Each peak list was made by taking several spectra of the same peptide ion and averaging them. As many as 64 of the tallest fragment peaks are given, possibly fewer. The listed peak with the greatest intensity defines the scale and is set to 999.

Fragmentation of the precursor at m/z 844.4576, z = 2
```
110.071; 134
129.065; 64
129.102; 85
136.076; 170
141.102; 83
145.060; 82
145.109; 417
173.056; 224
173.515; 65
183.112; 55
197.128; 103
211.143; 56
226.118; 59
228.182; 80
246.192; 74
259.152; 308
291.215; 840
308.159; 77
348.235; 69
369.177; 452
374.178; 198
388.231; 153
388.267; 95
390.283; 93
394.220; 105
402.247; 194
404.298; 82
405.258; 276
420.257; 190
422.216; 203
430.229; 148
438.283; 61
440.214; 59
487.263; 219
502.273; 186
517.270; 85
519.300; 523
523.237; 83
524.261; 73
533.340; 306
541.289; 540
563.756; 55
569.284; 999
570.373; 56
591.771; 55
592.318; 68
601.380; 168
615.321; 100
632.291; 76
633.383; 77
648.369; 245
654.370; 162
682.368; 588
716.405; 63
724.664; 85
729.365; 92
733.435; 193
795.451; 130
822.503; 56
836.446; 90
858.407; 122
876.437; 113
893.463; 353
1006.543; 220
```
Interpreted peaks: 291.215 = y1 +K[+144.1021] | 405.258 = y2 +N | 519.300 = y3 +N | 733.435 = y5 +TL | 893.463 = y6 +C[+57.0215] | 1006.543 = y7 +I | 259.152 = b1 +[+144.1021]-N | 422.216 = b2 +Y | 569.284 = b3 +F | 682.368 = b4 +L | 795.451 = b5 +I | 388.231 = y2-NH3 | 502.273 = y3-NH3 | 716.405 = y5-NH3 | 876.437 = y6-NH3 | 394.220 = a2 | 541.289 = a3 | 654.370 = a4 | 136.076 = imm Y | 145.109 = cleaved tag
Best candidate: [+144.1021]-NYFLIC[+57.0215]TLNNK[+144.1021] [near certain]
Modified residues: an iTRAQ 4-plex tag on the N-terminus, carbamidomethylation on C6 and an iTRAQ 4-plex tag on K11
Explained intensity: 57%
Bonds covered: 9 of 10
Organism: Plasmodium falciparum
Residues whose order the peaks leave open: T7-L8

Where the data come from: Source species: Plasmodium falciparum. Peptide fragmentation: HCD.